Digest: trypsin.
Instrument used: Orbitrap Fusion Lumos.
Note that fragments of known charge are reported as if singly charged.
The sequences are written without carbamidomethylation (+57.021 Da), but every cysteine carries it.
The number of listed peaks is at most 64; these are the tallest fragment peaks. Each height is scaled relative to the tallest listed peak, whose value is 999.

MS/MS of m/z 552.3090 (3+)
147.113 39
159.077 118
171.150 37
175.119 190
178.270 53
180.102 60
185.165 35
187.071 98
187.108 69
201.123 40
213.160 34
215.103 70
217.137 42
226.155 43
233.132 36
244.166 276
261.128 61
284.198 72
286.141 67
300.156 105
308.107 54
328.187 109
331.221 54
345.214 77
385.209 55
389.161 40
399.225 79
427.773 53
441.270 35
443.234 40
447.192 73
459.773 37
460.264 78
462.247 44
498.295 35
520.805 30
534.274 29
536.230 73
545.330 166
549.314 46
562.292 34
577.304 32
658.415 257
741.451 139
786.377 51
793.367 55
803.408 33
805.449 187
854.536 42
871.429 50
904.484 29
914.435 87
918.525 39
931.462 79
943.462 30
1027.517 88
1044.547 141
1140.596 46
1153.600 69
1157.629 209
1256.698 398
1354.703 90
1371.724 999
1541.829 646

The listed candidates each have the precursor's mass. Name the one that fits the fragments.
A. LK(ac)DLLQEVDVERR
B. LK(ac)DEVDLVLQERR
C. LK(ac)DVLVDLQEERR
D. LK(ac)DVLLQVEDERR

D (LK(ac)DVLLQVEDERR).

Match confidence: 0.85
Close rivals: (ac)-LKDVLLQVEDERR, probability 0.05
Peak assignments (first sequence): 175.12 y(1), 331.22 y(2), 460.26 y(3), 803.41 y(6), 931.46 y(7), 1044.55 y(8), 1157.63 y(9), 1256.70 y(10), 1371.72 y(11), 1541.83 y(12), 284.20 b(2), 399.23 b(3), 498.30 b(4), 443.23 y(3)-17, 786.38 y(6)-17, 914.44 y(7)-17, 1027.52 y(8)-17, 1140.60 y(9)-17, 1354.70 y(11)-17, 185.17 int. VL-28, 187.11 int. DV-28, 213.16 int. VL, 215.10 int. DV, 286.14 int. K(ac)D, 328.19 int. DVL, 385.21 int. K(ac)DV, 441.27 int. DVLL